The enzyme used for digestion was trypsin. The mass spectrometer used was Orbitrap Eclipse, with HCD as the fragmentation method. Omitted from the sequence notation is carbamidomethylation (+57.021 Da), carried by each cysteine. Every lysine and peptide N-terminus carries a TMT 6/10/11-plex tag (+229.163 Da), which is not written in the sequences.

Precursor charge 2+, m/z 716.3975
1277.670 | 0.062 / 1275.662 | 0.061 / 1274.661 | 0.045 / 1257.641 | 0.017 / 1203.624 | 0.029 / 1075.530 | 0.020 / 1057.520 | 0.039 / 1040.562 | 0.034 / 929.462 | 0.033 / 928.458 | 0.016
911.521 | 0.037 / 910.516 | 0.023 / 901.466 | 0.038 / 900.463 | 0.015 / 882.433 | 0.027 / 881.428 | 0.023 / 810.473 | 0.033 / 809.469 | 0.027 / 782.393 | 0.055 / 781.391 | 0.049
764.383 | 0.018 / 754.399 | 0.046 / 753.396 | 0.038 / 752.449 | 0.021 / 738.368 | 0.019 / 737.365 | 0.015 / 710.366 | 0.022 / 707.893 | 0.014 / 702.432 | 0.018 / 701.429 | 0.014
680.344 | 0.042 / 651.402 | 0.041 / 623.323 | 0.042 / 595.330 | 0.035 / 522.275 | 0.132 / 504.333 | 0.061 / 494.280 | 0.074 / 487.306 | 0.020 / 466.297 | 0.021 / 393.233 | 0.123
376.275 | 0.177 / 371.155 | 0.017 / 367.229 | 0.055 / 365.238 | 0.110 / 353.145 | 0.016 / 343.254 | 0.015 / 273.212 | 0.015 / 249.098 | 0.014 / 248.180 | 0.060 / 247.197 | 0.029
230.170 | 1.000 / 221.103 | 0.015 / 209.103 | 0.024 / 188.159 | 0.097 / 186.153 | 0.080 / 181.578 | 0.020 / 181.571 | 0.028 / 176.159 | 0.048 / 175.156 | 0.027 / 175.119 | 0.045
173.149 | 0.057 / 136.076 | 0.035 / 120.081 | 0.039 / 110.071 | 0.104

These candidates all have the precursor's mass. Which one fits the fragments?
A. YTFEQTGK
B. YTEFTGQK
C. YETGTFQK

Option: C; peptide: YETGTFQK. Matched b and y ions per candidate: 3 for A, 7 for B and 12 for C.

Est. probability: 99%
Assigned peaks:
120.081 Imm-F
136.076 Imm-Y
230.170 cleaved tag
365.238 a1
376.275 y1
393.233 b1
487.306 y2-NH3
494.280 a2
504.333 y2
522.275 b2
595.330 a3
623.323 b3
651.402 y3
680.344 b4
752.449 y4
753.396 a5
781.391 b5
809.469 y5
900.463 a6
910.516 y6
928.458 b6